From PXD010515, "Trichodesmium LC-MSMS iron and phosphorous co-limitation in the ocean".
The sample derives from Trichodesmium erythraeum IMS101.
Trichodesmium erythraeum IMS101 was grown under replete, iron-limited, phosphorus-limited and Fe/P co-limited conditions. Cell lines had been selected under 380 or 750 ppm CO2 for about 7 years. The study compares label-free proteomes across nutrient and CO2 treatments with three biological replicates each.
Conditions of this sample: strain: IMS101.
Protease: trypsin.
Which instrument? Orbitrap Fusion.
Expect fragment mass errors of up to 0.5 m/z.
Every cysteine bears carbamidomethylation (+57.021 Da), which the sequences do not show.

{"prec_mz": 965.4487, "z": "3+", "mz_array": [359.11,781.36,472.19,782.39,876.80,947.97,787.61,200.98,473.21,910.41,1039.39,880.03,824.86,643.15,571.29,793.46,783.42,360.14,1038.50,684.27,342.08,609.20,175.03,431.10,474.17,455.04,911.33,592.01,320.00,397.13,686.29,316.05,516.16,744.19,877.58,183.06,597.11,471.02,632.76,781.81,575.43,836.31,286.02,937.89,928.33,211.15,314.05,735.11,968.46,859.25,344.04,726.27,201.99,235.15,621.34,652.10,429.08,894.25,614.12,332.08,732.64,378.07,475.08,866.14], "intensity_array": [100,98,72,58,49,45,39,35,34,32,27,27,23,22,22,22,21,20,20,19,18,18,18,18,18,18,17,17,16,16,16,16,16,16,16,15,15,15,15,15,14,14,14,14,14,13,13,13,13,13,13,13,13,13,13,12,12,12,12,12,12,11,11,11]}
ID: DIDSETVDFADNFDGSQQEPLVLPSR
Estimated probability: 90%
Next best: none found
Error: -0.4 ppm | Cleavages seen: 10 of 25 | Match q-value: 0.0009
Assigned peaks:
175.03: y(1)
200.98: a(2)
316.05: a(3)
342.08: y(3)-NH3
344.04: b(3)
359.11: y(3)
360.14: y(3) 13C
431.10: b(4)
472.19: y(4)
571.29: y(5)
643.15: b(6)-H2O
684.27: y(6)
781.36: y(7)
910.41: y(8)
911.33: y(8) 13C
1038.50: y(9)